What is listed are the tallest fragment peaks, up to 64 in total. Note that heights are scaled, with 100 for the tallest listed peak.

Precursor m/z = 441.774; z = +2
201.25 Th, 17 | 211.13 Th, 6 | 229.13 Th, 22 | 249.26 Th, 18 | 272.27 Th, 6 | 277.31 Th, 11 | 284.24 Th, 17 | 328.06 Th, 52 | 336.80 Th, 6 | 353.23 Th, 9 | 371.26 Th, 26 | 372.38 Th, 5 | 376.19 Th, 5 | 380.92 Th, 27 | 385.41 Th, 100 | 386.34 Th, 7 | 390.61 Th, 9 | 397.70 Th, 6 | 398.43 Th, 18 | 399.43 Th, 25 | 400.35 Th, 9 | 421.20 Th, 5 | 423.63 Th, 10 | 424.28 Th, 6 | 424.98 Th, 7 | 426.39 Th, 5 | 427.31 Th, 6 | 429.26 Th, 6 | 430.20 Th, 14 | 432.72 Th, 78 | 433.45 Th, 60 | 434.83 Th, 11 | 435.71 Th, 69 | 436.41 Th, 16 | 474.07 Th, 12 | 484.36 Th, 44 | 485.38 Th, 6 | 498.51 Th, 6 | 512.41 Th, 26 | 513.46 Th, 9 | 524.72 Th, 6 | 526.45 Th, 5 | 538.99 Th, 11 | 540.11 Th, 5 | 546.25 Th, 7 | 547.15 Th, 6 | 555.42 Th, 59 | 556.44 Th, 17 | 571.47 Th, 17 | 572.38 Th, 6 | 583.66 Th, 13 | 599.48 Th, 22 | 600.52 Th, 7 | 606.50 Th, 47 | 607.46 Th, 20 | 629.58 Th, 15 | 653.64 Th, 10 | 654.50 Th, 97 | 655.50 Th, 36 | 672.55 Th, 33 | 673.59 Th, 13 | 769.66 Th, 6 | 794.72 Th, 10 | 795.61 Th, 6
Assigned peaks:
mz,ion
385.41,y3
432.72,precursor-H2O(2+)
484.36,y4
672.55,y6
399.43,b4
571.47,y5
284.24,a3
673.59,y6 iso1
400.35,b4 iso1
386.34,y3 iso1
769.66,y7
336.80,y6(2+)
572.38,y5 iso1
211.13,b2
272.27,y2
498.51,b5
485.38,y4 iso1
Best candidate: LPTSVLPR
How sure: confident
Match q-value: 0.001 | Order not shown by the fragments: P7-R8

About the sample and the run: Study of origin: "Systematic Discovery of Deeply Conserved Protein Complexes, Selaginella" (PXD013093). Derived from Selaginella moellendorffii. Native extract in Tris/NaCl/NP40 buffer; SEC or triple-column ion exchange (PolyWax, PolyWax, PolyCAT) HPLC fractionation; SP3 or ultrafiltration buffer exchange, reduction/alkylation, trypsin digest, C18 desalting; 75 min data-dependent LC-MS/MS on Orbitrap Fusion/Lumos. Conditions of this sample: run type: fraction series; material: green tissue; extract: native protein extract, size exclusion chromatography; fraction: SEC fraction 26. The enzyme used for digestion was trypsin. The mass spectrometer used for acquisition was Orbitrap Fusion Lumos. The fragment scans are low resolution (about ±0.5 m/z).